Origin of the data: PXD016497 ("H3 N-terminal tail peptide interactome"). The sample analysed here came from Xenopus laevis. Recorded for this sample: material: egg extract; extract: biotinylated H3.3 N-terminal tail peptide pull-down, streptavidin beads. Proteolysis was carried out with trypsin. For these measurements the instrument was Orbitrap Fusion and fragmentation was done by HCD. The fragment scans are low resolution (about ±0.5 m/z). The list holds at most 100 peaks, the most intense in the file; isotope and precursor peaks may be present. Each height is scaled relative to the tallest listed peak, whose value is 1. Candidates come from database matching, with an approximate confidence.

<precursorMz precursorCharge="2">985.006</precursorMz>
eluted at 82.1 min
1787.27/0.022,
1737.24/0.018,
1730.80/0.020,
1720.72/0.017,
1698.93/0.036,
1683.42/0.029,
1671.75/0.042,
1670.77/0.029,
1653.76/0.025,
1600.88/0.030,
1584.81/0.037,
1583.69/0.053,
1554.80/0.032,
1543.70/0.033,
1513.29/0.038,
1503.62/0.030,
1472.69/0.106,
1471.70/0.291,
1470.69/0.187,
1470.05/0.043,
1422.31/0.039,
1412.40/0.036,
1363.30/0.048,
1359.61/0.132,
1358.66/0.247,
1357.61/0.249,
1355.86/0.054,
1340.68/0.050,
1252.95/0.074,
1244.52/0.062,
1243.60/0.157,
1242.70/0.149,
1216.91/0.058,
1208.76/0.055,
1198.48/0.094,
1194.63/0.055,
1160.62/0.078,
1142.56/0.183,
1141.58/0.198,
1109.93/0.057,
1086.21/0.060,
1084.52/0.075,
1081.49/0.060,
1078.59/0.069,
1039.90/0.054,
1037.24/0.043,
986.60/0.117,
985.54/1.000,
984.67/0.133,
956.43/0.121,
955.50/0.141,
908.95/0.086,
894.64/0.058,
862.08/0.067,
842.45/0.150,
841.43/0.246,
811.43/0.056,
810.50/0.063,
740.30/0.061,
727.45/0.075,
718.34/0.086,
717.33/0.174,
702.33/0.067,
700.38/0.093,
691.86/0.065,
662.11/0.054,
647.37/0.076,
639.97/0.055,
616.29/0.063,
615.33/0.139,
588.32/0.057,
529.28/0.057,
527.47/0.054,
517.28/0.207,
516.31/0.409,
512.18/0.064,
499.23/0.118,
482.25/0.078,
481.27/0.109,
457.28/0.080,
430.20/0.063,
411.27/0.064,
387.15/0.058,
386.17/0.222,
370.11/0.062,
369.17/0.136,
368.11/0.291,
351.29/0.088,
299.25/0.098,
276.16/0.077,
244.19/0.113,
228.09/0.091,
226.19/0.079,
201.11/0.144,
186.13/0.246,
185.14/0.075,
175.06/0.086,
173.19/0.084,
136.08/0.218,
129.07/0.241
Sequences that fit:
1. ANISILDTGENPEVPFPR (high)
Formula: C87H137N23O29 | Theoretical neutral mass: 1967.9953 Da | Backbone bonds with an ion: 13 of 17 | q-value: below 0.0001 | Order not shown by the fragments: A1-N2, P12-E13, P15-P17
What each peak is:
mz,ion
175.06,y1 +R
516.31,y4 +PFP
615.33,y5 +V
841.43,y7 +PE
955.50,y8 +N
1084.52,y9 +E
1141.58,y10 +G
1242.70,y11 +T
1357.61,y12 +D
1470.69,y13 +L
1583.69,y14 +I
1670.77,y15 +S
186.13,b2 +AN
299.25,b3 +I
386.17,b4 +S
499.23,b5 +I
727.45,b7 +LD
1653.76,y15-17
368.11,b4-18
481.27,b5-18
810.50,b8-18
387.15,b4 iso1
616.29,y5 iso1
842.45,y7 iso1
1358.66,y12 iso1
1584.81,y14 iso1